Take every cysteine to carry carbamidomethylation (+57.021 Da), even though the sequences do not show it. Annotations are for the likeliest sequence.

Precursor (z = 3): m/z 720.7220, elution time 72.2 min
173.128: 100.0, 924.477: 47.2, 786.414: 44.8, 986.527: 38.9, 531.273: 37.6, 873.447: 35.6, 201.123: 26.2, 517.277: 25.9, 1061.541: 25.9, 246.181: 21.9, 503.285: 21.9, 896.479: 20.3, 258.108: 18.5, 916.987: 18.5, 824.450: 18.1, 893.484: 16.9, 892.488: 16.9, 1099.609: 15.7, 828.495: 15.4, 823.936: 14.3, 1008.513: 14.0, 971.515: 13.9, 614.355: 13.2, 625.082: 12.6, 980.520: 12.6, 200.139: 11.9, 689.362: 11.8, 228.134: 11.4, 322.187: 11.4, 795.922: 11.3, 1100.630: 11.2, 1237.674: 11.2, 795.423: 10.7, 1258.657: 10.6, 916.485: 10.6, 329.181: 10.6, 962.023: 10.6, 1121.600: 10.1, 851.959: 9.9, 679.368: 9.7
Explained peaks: no ion series assigned
ID: no peptide assigned

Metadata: Material from Homo sapiens was analysed. Paclitaxel-arrested 293T cells lysed, anti-FLAG immunoprecipitation, SDS-PAGE, in-gel tryptic digestion; nano-LC C18 120 min gradient, Q Exactive HF-X DDA, ion trap CID MS/MS; Sequest HT/Proteome Discoverer and SAINT scoring. Experimental condition: strain: HEK293T; material: cells; treatment: paclitaxel (mitotic arrest); time: mitosis; medium: DMEM with 10% fetal bovine serum; extract: anti-FLAG immunoprecipitation, in-gel digest. Digestion was done with trypsin. Fragmented by HCD.